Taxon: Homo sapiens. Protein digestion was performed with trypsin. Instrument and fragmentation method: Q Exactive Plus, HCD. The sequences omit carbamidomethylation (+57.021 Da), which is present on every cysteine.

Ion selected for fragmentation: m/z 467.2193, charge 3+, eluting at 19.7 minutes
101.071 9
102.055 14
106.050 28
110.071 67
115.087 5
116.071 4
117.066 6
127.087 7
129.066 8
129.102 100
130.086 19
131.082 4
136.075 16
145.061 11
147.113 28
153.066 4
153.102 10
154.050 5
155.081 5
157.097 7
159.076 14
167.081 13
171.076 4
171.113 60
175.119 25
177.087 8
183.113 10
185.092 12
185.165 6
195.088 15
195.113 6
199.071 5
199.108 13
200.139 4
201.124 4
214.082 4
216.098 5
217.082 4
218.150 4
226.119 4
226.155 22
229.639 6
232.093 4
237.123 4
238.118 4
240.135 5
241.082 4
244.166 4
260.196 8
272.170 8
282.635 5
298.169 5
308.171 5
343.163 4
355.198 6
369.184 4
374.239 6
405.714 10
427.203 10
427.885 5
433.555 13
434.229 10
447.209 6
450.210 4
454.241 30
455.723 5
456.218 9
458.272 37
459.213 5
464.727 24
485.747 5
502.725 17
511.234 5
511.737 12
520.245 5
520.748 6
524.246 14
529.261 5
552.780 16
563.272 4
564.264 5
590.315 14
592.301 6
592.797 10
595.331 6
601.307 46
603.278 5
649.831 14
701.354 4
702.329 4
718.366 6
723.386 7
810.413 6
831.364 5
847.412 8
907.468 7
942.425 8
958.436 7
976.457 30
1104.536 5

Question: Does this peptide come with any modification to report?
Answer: No modifications to list.

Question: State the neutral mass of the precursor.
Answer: A neutral mass of 1398.636 Da follows from (m/z − 1.00728) × 3.

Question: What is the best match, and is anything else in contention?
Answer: HGLSEKGDSQPSAS, high

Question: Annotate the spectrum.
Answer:
H immonium	110.071
y1+	106.050
b2+	195.088
y2-H2O+	159.076
b5+	524.246
E immonium	102.055
b10-NH3++	511.737
Q immonium	101.071
b9++	456.218
y2+	177.087
b9-H2O++	447.209
b10++ isotope	520.748
b10-H2O++	511.234
b3+	308.171
b10++	520.245
y12++	603.278
y4-H2O+	343.163
Likely interfering peptide: TPPKEEQSENLK/3 at m/z 467.24, with y1+ 147.113, b2+ 199.108, y2+ 260.196, y3+ 374.239, y5+ 590.315, y7+ 847.412, y8+ 976.457